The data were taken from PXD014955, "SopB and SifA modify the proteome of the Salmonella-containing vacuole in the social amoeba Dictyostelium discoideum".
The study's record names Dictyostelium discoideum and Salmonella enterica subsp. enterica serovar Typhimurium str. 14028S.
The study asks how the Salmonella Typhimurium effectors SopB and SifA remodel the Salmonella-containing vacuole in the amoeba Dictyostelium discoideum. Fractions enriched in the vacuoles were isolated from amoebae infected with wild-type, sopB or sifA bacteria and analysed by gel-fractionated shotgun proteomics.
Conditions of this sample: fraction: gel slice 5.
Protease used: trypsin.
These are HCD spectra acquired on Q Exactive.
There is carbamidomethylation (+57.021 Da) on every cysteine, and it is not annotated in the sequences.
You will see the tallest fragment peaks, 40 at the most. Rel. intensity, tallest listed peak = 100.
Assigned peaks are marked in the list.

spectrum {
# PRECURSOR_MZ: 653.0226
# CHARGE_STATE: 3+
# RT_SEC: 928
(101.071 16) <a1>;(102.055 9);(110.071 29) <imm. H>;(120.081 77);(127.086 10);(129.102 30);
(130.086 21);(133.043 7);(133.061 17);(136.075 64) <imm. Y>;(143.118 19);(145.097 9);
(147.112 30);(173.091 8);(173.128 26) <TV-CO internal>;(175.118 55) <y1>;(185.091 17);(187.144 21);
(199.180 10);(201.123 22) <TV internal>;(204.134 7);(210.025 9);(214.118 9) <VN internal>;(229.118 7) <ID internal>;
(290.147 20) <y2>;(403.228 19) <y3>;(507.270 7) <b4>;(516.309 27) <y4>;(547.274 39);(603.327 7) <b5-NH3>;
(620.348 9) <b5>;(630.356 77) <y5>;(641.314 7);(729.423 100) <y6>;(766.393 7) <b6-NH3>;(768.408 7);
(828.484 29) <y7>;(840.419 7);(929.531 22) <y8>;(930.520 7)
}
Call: QLHQLYGSTTVVNLIDR - 99%
Mods: none
Molecular formula: C86H141N25O27
Calculated mass: 1956.0429 Da
Matched intensity: 60%
Cleavages seen: 10 of 16
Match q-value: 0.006
Protein's organism: Dictyostelium discoideum